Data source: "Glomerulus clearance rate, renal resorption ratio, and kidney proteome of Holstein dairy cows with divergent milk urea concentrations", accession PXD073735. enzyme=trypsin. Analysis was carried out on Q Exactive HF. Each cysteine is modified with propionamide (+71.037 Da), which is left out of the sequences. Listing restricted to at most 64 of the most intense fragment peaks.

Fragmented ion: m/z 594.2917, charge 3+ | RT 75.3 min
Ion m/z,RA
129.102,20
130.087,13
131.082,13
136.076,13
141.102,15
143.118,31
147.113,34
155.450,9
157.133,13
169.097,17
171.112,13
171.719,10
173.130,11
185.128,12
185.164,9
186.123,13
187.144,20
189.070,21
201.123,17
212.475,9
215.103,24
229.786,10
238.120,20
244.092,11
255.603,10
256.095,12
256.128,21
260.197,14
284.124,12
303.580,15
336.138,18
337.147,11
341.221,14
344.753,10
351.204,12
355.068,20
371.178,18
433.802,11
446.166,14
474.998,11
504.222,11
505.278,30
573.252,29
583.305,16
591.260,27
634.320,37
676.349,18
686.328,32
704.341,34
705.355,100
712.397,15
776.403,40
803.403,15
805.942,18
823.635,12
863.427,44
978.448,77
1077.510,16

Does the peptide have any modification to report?
No reportable modification.

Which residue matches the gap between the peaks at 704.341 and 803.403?
The interval measures 99.062 and matches valine (V), residue mass 99.068.

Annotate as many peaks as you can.
* 129.102 = y1-H2O
* 130.087 = y1-NH3
* 141.102 = int PA-CO
* 147.113 = y1
* 169.097 = int PA
* 173.130 = int SI-CO
* 189.070 = b2
* 201.123 = int SI
* 215.103 = int VD
* 238.120 = int PAS-H2O
* 244.092 = int EN
* 256.128 = int PAS
* 260.197 = y2
* 336.138 = b3
* 446.166 = int AENM
* 504.222 = b5
* 505.278 = y4
* 573.252 = b6-H2O
* 583.305 = int PASIVD
* 591.260 = b6
* 634.320 = y5
* 676.349 = a7
* 686.328 = b7-H2O
* 704.341 = b7
* 705.355 = y6
* 776.403 = y7
* 803.403 = b8
* 863.427 = y8
* 978.448 = y9
* 1077.510 = y10

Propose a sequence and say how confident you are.
MGFPASIVDSAAENMIK
Conf.: 99%